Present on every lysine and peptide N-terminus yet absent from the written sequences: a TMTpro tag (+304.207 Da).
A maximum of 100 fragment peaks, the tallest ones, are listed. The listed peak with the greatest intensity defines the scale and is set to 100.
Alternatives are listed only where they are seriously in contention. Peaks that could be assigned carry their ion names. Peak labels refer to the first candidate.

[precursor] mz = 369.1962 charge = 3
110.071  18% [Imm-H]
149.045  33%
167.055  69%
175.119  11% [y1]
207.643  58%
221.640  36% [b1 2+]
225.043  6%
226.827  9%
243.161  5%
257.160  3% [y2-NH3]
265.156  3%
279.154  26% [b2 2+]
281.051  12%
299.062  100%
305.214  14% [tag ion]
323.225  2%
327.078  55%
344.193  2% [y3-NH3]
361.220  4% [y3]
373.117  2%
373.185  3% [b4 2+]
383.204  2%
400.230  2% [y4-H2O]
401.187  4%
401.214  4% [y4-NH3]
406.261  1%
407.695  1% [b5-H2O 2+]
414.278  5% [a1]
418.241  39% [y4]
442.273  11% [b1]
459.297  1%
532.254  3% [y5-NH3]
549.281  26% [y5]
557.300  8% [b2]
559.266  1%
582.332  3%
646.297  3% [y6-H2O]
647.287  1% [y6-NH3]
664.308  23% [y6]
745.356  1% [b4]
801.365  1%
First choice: HDMGSVR (almost certain)
Elemental formula: C39[13C]7H77N13[15N]2O14S
Monoisotopic mass: 1104.5671 Da
Mass error: -0.3 ppm
Share of listed intensity explained: 40%
Bonds covered: 5 of 6

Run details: Protease for the digest: trypsin. The measurements were made on Orbitrap Fusion Lumos.